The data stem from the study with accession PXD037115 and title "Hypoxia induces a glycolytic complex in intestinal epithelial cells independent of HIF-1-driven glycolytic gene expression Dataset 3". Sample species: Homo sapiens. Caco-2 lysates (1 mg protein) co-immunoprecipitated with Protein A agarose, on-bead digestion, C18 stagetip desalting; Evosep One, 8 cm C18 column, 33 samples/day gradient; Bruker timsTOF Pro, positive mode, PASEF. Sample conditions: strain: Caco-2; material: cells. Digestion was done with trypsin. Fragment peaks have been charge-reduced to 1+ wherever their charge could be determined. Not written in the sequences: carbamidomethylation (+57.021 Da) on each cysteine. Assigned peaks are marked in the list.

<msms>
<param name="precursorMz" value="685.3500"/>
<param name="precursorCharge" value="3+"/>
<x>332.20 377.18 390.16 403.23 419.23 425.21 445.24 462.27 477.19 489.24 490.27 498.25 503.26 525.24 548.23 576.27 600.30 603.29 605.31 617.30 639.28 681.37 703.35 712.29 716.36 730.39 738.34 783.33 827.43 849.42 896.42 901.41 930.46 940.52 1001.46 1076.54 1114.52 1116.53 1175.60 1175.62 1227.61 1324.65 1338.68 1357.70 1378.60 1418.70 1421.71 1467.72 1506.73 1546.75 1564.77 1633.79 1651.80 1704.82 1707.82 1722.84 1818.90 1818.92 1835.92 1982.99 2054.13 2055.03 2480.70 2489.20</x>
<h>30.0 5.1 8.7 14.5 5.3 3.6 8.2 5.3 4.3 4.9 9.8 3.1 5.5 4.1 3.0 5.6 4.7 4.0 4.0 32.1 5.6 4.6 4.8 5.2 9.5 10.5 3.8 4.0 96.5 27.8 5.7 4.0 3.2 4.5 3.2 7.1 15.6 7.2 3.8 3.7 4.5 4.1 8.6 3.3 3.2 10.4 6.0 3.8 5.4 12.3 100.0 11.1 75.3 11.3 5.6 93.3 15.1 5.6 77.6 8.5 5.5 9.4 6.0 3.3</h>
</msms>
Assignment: not identified
Precursor neutral mass: 2053.028 Da